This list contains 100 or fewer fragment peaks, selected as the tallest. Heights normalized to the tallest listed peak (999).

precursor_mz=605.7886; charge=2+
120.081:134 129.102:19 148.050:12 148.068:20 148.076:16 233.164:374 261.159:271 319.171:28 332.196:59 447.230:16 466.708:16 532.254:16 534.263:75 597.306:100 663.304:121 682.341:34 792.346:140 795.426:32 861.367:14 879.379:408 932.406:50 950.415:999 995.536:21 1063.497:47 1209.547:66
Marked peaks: 319.17 y3 | 447.23 y4 | 534.26 y5 | 663.30 y6 | 792.35 y7 | 879.38 y8 | 950.42 y9 | 1063.50 y10 | 532.25 y10^2+ | 261.16 b2 | 332.20 b3 | 861.37 y8-H2O | 466.71 y9-H2O^2+ | 233.16 a2 | 120.08 imm F
Ranked matches: {"FLASEESQGSR": 0.99}
Mass error: +0.1 ppm; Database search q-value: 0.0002; From protein: Interleukin-2 receptor subunit alpha (Il2ra, P01590); Residues: 189-199; Species: Mus musculus; Observed mass: 1209.563 Da; Stretches of unproven order: G9-R11

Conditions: This one is from Mus musculus. Experimental condition: material: CD4+ effector T cells; extract: Strep-Tactin affinity purification of PD-1 complexes. The protease here was trypsin. The instrument used was Orbitrap Fusion Lumos. The software merged each recognised isotope cluster into one peak at charge 1.